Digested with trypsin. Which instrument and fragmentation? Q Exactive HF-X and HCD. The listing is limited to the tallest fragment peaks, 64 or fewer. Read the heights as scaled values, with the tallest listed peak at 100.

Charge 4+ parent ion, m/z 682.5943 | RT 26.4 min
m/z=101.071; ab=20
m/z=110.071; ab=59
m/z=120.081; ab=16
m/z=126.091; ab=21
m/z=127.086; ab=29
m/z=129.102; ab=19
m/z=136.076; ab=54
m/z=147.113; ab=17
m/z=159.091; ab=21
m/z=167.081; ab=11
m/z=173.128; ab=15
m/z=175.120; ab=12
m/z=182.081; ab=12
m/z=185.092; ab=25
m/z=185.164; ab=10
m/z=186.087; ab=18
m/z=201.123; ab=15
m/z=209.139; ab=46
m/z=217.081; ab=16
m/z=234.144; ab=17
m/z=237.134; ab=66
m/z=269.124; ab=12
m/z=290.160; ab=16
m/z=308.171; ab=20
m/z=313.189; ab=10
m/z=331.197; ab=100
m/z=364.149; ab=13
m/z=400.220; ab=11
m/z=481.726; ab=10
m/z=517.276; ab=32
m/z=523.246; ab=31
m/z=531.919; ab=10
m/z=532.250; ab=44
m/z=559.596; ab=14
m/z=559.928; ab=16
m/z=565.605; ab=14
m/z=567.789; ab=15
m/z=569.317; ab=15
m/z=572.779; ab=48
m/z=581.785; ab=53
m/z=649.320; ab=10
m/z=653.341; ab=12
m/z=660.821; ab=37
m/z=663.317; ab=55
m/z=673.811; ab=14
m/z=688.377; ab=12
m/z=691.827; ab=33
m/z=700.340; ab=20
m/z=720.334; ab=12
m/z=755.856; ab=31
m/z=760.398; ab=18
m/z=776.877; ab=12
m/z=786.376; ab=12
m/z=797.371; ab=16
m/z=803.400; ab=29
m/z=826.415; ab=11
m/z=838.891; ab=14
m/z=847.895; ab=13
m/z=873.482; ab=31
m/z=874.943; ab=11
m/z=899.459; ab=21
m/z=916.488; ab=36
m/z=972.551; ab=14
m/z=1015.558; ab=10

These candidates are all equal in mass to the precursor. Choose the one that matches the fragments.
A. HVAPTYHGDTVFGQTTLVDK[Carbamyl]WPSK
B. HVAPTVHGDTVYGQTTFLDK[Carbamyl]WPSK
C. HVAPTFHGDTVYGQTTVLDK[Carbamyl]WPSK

Candidate C.

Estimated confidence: 90%
Annotated peaks: y3 at 331.197 | b2 at 237.134 | H immonium at 110.071 | b12^2 at 663.317 | Y immonium at 136.076 | b11^2 at 581.785 | b11-H2O^2 at 572.779 | a2 at 209.139 | b10^2 at 532.250 | y7 at 916.488 | b13^2 at 691.827 | y4 at 517.276 | b14^2 at 755.856 | b10-H2O^2 at 523.246 | y6 at 803.400 | internal PS at 185.092 | y7-NH3 at 899.459 | W immonium at 159.091 | b3 at 308.171 | Q immonium at 101.071 | y1-H2O at 129.102 | internal GQ at 186.087 | y1 at 147.113 | y2 at 234.144 | F immonium at 120.081 | b15-H2O^2 at 797.371 | internal DT at 217.081 | b3-H2O at 290.160 | internal TV-CO at 173.128 | internal TV at 201.123 | b16-H2O^2 at 847.895 | b6 at 653.341 | y6-NH3 at 786.376 | y5 at 688.377 | internal LDK[Carbamyl] at 400.220 | y15-NH3^2 at 874.943 | internal PS-H2O at 167.081 | y3-H2O at 313.189 | b9^2 at 481.726 | y8 at 1015.558